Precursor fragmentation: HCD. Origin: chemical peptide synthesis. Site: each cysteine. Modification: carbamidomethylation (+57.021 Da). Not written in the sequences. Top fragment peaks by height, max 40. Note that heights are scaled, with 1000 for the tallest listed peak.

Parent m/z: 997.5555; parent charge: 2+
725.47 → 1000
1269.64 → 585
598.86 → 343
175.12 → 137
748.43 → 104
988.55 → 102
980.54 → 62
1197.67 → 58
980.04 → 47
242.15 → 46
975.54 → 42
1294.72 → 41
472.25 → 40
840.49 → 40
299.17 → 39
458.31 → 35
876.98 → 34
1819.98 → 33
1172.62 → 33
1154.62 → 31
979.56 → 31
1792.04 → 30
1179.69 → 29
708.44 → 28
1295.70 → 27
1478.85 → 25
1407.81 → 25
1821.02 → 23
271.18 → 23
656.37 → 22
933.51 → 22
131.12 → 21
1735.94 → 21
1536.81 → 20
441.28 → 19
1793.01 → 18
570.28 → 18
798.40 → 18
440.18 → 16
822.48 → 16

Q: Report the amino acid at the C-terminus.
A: Arginine (R)

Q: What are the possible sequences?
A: {"LQGAEALDTVRDPAVGLLR": 0.99}

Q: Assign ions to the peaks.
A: 175.12 y1, 242.15 b2, 271.18 a3, 299.17 b3, 441.28 y4-NH3, 458.31 y4, 472.25 int DTVR, 570.28 b6, 598.86 y11^2, 656.37 y12^2, 708.44 y7-NH3, 725.47 y7, 748.43 y14^2, 798.40 b8, 822.48 y8-H2O, 840.49 y8, 876.98 y17^2, 979.56 y9-NH3, 988.55 parent-H2O^2, 1154.62 b11, 1179.69 y11-NH3, 1269.64 b12, 1536.81 b15, 1735.94 y17-NH3, 1819.98 b18

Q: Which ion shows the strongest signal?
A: The peak at m/z 725.47 is the ion y7, which here means the last 7 residues (PAVGLLR), charge 1+.

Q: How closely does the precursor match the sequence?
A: Using the theoretical m/z of 997.5551, one obtains an error of +0.4 ppm.